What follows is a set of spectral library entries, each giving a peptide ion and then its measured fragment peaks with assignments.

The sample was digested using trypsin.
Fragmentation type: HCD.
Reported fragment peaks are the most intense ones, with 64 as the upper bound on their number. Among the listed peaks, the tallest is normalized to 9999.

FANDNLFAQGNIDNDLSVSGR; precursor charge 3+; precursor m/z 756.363
120.0801(1398) (F immonium)
136.0751(1307)
146.8490(838)
147.1119(855)
171.1484(1005)
175.1180(1016) (y1)
178.2390(1891)
178.2729(1867)
191.1191(1013) (a2)
199.1427(1284)
200.1399(1120)
215.1431(886)
219.1135(1326) (b2)
230.0769(1059) (ND internal)
256.1649(2588)
319.1715(2425) (y3)
418.2373(2225) (y4)
426.6913(1018)
505.2746(4714) (y5)
618.3569(3188) (y6)
630.2938(1437)
641.2656(1183)
642.3051(1916)
658.2814(2325) (b6-NH3)
675.3149(1938) (b6)
676.3075(1612)
679.3334(1071) (y13-NH3²⁺)
733.3796(2048) (y7)
747.3853(1374)
747.9029(1691)
805.3615(1393) (b7-NH3)
841.4051(8979)
843.4299(1586)
847.4310(3073) (y8)
848.4162(1743)
944.4507(1535) (y9-H2O)
954.5046(1405)
955.4537(1278)
962.4534(9999) (y9)
1036.5969(1178)
1055.5315(2005)
1075.5392(1531) (y10)
1076.5354(1664) (y10 isotope)
1142.5649(5034)
1144.6133(1236)
1189.6261(1213)
1246.6207(2096) (y12)
1247.5656(1445)
1312.6584(2374)
How sure: 99%

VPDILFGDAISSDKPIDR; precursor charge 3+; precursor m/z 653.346
120.0803(1533) (F immonium)
136.0745(2580)
169.1343(1324) (a2)
175.1181(3464) (y1)
178.2343(1890)
178.2673(2529)
187.1428(8661)
190.0342(1605)
201.1243(1749)
213.0859(4202)
215.1377(6230)
229.1170(2214)
243.1338(2083)
312.1538(1832) (b3)
314.1696(2759)
326.1691(3523) (PDI internal)
342.1971(1444)
380.6899(1863)
425.2400(2293) (b4)
500.2888(3066) (y4)
513.3424(3490)
521.2852(2513)
551.2979(1665) (y10²⁺)
575.3121(1689)
583.8386(4527)
613.3309(1752)
620.3166(5101)
620.6591(5475)
628.3624(2944)
637.3239(4776) (y12²⁺)
644.8400(1564)
645.3479(1798)
647.8764(3069)
648.3577(1936)
658.3423(2296)
690.8383(1521)
710.8583(9409) (y13²⁺)
712.3878(7683)
729.3800(2331)
767.4028(5544) (y14²⁺)
768.9244(3330)
804.4477(2487)
805.4705(1606)
823.9277(1816) (y15²⁺)
824.4362(3392) (y15²⁺ isotope)
830.4332(3000) (y7)
861.9601(9999)
862.9473(2700)
881.4444(4074) (y16²⁺)
881.9642(2309)
917.4634(5744) (y8)
918.4908(5780)
919.4764(2564)
930.0037(1722)
930.4739(2278)
954.0242(4110)
955.0065(2301)
972.4948(3069)
973.5190(2050)
1018.5635(2465)
1019.0319(2697)
1019.5162(1753)
1075.5623(2465)
1135.5641(1675)
How sure: 99%

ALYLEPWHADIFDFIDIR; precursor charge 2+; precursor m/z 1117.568
110.0706(509) (H immonium)
125.6317(316)
136.0753(2007) (Y immonium)
175.1175(1181) (y1)
178.2446(622)
182.8556(569)
185.1279(1048) (b2)
208.1030(386)
229.1282(432)
243.1332(483) (LE internal)
249.1598(831) (LY-CO internal)
256.1423(743)
277.1559(1247) (LY internal)
288.2028(9999) (y2)
303.1698(851)
314.1739(698)
348.1914(4128) (b3)
403.2400(695)
406.1931(544)
421.1962(716) (PWH internal)
461.2768(748) (b4)
477.2303(1022)
545.2892(425)
562.3127(480)
607.2600(469) (PWHAD internal)
663.3823(3437) (y5)
681.3420(1693) (y11²⁺)
682.3580(580)
720.3182(539)
822.9171(1941) (y13²⁺)
823.4166(2229) (y13²⁺ isotope)
878.4363(792) (y14-H2O²⁺)
878.9191(514) (y14-NH3²⁺)
925.4826(1206) (y7)
926.4648(856)
944.4708(599)
1025.4991(516) (y16²⁺)
1038.5597(2052) (y8)
1075.4915(515)
1081.5525(682) (b9)
1082.5935(682)
1153.5903(2810) (y9)
1196.5685(554) (b10)
1224.6156(3779) (y10)
1310.6206(610)
1357.6309(1600)
1358.5963(1246)
1361.6799(2461) (y11)
1468.6372(619)
1547.7639(777) (y12)
1548.7561(835) (y12 isotope)
1572.7637(682)
1644.8066(5473) (y13)
1773.8746(773) (y14)
1946.8530(742)
How sure: 99%